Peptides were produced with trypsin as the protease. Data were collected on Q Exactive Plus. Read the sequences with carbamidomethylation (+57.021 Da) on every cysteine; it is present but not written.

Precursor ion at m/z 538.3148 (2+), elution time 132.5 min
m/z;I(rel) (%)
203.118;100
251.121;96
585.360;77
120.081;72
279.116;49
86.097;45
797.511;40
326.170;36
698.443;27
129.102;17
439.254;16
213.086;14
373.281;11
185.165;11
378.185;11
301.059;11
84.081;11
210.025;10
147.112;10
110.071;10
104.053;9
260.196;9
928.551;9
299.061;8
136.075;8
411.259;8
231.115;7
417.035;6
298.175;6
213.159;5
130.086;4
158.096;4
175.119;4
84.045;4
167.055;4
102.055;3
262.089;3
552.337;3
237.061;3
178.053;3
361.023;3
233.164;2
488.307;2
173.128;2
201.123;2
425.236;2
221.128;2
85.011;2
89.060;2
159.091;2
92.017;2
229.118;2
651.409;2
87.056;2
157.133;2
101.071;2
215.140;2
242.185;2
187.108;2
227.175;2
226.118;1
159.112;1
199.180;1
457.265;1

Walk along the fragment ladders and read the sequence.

Neutral mass 1074.615 Da (precursor m/z 538.3148, 2+).

y ladder, starting at 19.018 for water plus a proton, read from the C-terminus:
y1 147.112: +128.094 = K
y2 260.196: +113.084 = L/I
y3 373.281: +113.085 = L/I
y4 488.307: +115.026 = D
y5 585.360: +97.053 = P
y6 698.443: +113.083 = L/I
y7 797.511: +99.068 = V
y8 928.551: +131.040 = M
The whole peptide (MH+) lies 147.07 above the last y ion, matching F

b ladder, read from the N-terminal end, beginning with a proton (1.007):
b2 279.116: +278.109 = a gap consistent with D + Y, or F + M
b3 378.185: +99.069 = V

The spectrum is assigned to FMVIPDILK, calculated mass 1074.615 Da. Note that the steps do not separate L from I.

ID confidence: 99%
Assigned peaks: 84.081 (immonium K-NH3) | 86.097 (immonium L/I) | 104.053 (immonium M) | 120.081 (immonium F) | 129.102 (y1-H2O) | 130.086 (y1-NH3) | 147.112 (y1) | 185.165 (internal-VI-CO) | 199.180 (internal-IL-CO) | 201.123 (internal-DI-CO) | 213.086 (internal-PD) | 213.159 (internal-VI) | 227.175 (internal-IL) | 229.118 (internal-DI) | 231.115 (internal-MV) | 242.185 (y2-H2O) | 251.121 (a2) | 260.196 (y2) | 279.116 (b2) | 326.170 (internal-IPD) | 373.281 (y3) | 378.185 (b3) | 425.236 (internal-VIPD) | 439.254 (internal-IPDI) | 488.307 (y4) | 585.360 (y5) | 698.443 (y6) | 797.511 (y7) | 928.551 (y8)